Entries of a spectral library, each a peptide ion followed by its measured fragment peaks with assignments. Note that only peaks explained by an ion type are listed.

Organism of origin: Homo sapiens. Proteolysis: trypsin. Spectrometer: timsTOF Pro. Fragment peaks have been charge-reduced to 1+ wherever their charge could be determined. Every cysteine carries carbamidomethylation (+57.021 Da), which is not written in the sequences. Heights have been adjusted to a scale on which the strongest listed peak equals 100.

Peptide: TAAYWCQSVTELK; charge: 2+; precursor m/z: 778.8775
371.234; 4 y3-H2O+
379.195; 25 a4+
389.237; 7 y3+
407.191; 11 b4+
475.175; 6 int WCQ
490.284; 21 y4+
567.278; 19 y9-NH3++
589.352; 15 y5+
593.275; 10 b5+
657.318; 6 y10++
676.390; 29 y6+
787.424; 11 y7-NH3+
804.449; 29 y7+
947.468; 4 y8-NH3+
964.477; 98 y8+
1150.559; 100 y9+
1313.616; 17 y10+
1384.653; 9 y11+
ID confidence: 99%

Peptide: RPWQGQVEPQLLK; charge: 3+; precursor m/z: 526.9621
299.701; 10 y5++
355.222; 8 y6-H2O++
373.278; 6 y3+
377.191; 5 b6++
440.237; 24 b3+
484.316; 9 y4-NH3+
491.248; 8 b8++
568.305; 12 b4+
598.389; 100 y5+
625.319; 27 b5+
709.428; 14 y6-H2O+
725.387; 9 a6+
727.444; 13 y6+
753.383; 45 b6+
824.455; 24 a7+
826.506; 21 y7+
834.448; 6 b7-H2O+
852.459; 10 b7+
937.527; 5 y8-NH3+
954.581; 5 y8+
994.565; 12 y9-NH3+
ID confidence: 99%

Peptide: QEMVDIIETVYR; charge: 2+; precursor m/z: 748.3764
371.135; 7 b3-H2O+
372.126; 10 b3-NH3+
389.148; 27 b3+
437.250; 21 y3+
471.192; 16 b4-NH3+
538.297; 30 y4+
585.229; 6 b5-H2O+
586.220; 36 b5-NH3+
667.341; 63 y5+
780.427; 99 y6+
893.510; 45 y7+
1008.537; 100 y8+
1107.603; 27 y9+
1367.687; 4 y11+
ID confidence: 99%

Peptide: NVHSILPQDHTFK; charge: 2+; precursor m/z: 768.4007
225.098; 4 int HS
320.170; 7 int HSI-H2O
333.164; 15 b3-H2O+
334.147; 5 b3-NH3+
338.181; 4 int HSI
341.146; 4 int PQD
351.175; 33 b3+
395.226; 12 y3+
420.199; 12 b4-H2O+
438.209; 29 b4+
451.269; 8 int HSIL
478.203; 8 int PQDH
514.278; 5 y4-H2O+
523.298; 7 a5+
533.281; 36 b5-H2O+
551.294; 31 b5+
579.251; 7 int PQDHT
636.381; 3 a6+
647.355; 6 b6-NH3+
664.380; 30 b6+
758.344; 3 y6-NH3+
854.419; 4 y7-H2O+
872.426; 100 y7+
967.505; 3 y8-H2O+
985.512; 39 y8+
1004.519; 5 b9+
1098.594; 16 y9+
1141.578; 8 b10+
1185.629; 30 y10+
1224.605; 5 b11-H2O+
1304.675; 27 y11-H2O+
1322.686; 87 y11+
1421.764; 10 y12+
1535.801; 96 precursor+
ID confidence: 99%